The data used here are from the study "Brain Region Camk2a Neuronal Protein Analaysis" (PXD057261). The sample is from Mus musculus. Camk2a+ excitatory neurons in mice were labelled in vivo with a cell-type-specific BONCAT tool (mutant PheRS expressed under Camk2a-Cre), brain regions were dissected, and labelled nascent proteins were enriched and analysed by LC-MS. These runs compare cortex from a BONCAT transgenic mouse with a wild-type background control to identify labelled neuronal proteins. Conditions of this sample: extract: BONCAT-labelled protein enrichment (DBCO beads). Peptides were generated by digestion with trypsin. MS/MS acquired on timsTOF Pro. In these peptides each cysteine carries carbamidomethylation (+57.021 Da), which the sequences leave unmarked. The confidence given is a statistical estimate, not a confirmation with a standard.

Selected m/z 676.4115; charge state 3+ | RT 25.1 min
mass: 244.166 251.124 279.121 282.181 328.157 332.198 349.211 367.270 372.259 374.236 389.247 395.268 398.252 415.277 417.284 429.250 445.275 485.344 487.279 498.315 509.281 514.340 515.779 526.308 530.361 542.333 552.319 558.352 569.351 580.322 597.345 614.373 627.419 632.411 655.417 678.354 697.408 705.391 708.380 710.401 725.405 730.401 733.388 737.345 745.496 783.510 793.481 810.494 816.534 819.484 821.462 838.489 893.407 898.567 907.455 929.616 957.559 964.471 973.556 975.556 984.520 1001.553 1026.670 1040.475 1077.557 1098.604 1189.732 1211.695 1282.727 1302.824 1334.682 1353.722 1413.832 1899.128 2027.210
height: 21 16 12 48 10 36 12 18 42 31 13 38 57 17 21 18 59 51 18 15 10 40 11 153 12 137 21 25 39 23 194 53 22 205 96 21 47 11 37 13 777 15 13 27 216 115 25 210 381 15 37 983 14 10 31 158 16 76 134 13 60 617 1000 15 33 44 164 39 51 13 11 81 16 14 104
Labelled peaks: 244.166 [y2], 282.181 [internal-PIA], 332.198 [internal-AIF], 372.259 [y3], 395.268 [internal-PIAI], 398.252 [b3], 485.344 [y4], 498.315 [a4], 509.281 [b4-NH3], 526.308 [b4], 542.333 [internal-PIAIF], 569.351 [a5], 580.322 [b5-NH3], 597.345 [b5], 632.411 [y5], 655.417 [internal-PIAIFI], 697.408 [a6], 708.380 [b6-NH3], 725.405 [b6], 745.496 [y6], 810.494 [a7], 816.534 [y7], 819.484 [b14-H2O(2+)], 821.462 [b7-NH3], 838.489 [b7], 929.616 [y8], 973.556 [a8], 984.520 [b8-NH3], 1001.553 [b8], 1026.670 [y9], 1098.604 [b9], 1189.732 [y10], 1211.695 [b10], 1282.727 [b11], 1302.824 [y11], 2027.210 [prec]
Candidate peptides:
#1 RLQQAQLYPIAIFIKPK, almost certain
PTMs: none
Chemical formula: C97H159N25O22
Theoretical neutral mass: 2026.2092 Da
Error: +1.7 ppm
Matched intensity: 86%
Backbone bonds with an ion: 13 of 16
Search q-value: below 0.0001
Species: Mus musculus